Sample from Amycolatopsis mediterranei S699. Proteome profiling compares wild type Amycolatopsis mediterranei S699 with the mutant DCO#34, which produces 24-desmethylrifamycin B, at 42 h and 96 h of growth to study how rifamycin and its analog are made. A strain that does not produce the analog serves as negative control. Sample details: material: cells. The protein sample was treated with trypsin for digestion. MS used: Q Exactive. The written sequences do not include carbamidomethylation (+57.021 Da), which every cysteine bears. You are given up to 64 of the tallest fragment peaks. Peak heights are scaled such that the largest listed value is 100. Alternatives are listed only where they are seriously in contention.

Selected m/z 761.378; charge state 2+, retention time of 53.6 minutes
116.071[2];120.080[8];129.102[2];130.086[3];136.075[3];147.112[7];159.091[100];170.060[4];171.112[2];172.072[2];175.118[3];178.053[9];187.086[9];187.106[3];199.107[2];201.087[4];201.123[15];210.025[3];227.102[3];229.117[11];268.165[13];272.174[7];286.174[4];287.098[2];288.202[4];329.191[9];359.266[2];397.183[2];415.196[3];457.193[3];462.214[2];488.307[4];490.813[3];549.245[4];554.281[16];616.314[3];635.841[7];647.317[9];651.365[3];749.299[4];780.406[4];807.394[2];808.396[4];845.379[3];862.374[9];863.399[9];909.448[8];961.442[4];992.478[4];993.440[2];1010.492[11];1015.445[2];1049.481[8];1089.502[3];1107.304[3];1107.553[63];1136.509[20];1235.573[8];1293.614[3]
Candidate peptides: {"EVWPTEEYELVK": "high, 99%"}
Theoretical neutral mass: 1520.7399 Da
Intensity explained: 61%
Bond coverage: 9 of 11
Protein: Mycothiol S-conjugate amidase (mca, A0A9R0P5X4)
Position in protein: 270-281
Species: Amycolatopsis mediterranei
Order not shown by the fragments: E1-V2, L10-V11
Annotated peaks: 129.10 = y1-18; 130.09 = y1-17; 136.08 = imm Y; 147.11 = y1; 159.09 = imm W; 171.11 = internal PT-28; 199.11 = internal PT; 201.12 = a2; 229.12 = b2; 359.27 = y3; 397.18 = b3-18; 415.20 = b3; 457.19 = internal PTEE; 488.31 = y4; 554.28 = y9^2; 647.32 = y10^2; 651.37 = y5; 749.30 = internal PTEEYE; 780.41 = y6; 909.45 = y7; 992.48 = y8-18; 1010.49 = y8; 1107.55 = y9; 1293.61 = y10